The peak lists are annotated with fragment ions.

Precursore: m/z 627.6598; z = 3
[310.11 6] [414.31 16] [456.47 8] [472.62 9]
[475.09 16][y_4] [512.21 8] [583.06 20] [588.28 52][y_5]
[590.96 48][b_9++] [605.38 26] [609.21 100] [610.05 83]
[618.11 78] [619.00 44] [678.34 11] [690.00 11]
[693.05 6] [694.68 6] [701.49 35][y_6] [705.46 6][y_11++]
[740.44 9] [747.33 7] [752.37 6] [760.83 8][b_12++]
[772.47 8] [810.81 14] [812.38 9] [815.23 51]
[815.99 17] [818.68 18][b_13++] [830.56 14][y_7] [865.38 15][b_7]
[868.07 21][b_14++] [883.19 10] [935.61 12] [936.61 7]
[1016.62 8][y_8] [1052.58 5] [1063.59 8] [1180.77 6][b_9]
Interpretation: IKETTYEWELLNDVK
ID confidence: near certain
Alternative assignments: nothing close
Calculated mass: 1879.9567 Da | Mass error: +0.4 ppm | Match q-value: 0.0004

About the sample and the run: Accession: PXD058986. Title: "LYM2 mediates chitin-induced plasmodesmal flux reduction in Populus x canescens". Source organism: Populus tremula x Populus alba. Sample conditions: strain: INRA 717-1B4; material: leaf; extract: chitin bead affinity pull-down, SDS-PAGE gel slice in-gel tryptic digest. Proteins were cut into peptides with trypsin. The instrument used was LTQ Orbitrap Velos. Fragment tolerance: 0.5 m/z.